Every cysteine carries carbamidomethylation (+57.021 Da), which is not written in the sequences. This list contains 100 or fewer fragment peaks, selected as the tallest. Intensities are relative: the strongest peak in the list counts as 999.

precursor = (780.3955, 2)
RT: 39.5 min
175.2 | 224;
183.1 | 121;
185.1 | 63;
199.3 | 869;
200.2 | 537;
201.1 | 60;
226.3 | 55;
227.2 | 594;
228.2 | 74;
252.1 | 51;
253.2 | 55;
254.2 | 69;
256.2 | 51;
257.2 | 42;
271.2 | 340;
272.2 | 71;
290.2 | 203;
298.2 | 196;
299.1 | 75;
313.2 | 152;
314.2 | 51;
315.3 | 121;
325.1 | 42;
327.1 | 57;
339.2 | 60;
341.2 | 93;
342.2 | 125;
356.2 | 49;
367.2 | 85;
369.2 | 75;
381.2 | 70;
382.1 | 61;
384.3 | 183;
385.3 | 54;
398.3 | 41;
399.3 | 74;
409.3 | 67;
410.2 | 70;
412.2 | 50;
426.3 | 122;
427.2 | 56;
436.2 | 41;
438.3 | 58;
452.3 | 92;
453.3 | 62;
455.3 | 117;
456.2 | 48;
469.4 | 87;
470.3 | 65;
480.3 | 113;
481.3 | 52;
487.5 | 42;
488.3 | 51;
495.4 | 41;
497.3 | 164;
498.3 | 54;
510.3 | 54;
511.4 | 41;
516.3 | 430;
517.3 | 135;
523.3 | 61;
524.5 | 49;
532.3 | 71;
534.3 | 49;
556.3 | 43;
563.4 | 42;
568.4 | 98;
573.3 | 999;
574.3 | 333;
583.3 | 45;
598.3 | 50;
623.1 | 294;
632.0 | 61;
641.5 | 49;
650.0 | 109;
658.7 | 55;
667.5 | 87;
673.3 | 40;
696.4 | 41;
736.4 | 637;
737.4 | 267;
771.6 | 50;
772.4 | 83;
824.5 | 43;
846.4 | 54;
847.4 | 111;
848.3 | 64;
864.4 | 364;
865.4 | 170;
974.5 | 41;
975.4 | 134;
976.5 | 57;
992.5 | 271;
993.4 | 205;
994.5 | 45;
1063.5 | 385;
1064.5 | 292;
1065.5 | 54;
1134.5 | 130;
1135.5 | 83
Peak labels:
| m/z | ion |
|---|---|
| 573.3 | y5 |
| 199.3 | a2 |
| 736.4 | y6 |
| 227.2 | b2 |
| 516.3 | y4 |
| 1063.5 | y9 |
| 864.4 | y7 |
| 574.3 | y5 isotope |
| 1064.5 | y9 isotope |
| 992.5 | y8 |
| 737.4 | y6 isotope |
| 175.2 | y1 |
| 993.4 | y8 isotope |
| 290.2 | y2 |
| 298.2 | b3 |
| 865.4 | y7 isotope |
| 497.3 | b5 |
| 517.3 | y4 isotope |
| 975.4 | y8-NH3 |
| 1134.5 | y10 |
| 426.3 | b4 |
| 480.3 | b5-NH3 |
| 847.4 | y7-NH3 |
| 568.4 | b6 |
| 469.4 | a5 |
| 667.5 | y12++ |
| 1135.5 | y10 isotope |
| 532.3 | y9++ |
| 409.3 | b4-NH3 |
| 848.3 | y7-NH3 isotope |
| 976.5 | y8-NH3 isotope |
| 846.4 | y7-H2O |
| 824.5 | b8 |
| 556.3 | y5-NH3 |
| 398.3 | a4 |
| 696.4 | b7 |
| 974.5 | y8-H2O |
Candidate: LIAQAAQQYGPEDR (confidence 99%)
Modified residues: none
Error: +1.6 ppm
Backbone bonds with an ion: 11 of 13
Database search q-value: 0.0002
Protein match: Trigger factor (tig, A0ABU5LRN5)
Precursor neutral mass: 1558.776 Da
Residues whose order the peaks leave open: P11-E12

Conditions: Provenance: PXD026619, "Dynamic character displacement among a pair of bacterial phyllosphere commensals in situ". Species listed for the study: Rhizobium sp. Leaf68 and Sphingomonas sp. Leaf257. The proteins were cleaved with trypsin. For these measurements the instrument was Orbitrap Fusion and fragmentation was done by HCD. MS2 resolution: low (0.5 m/z tolerance).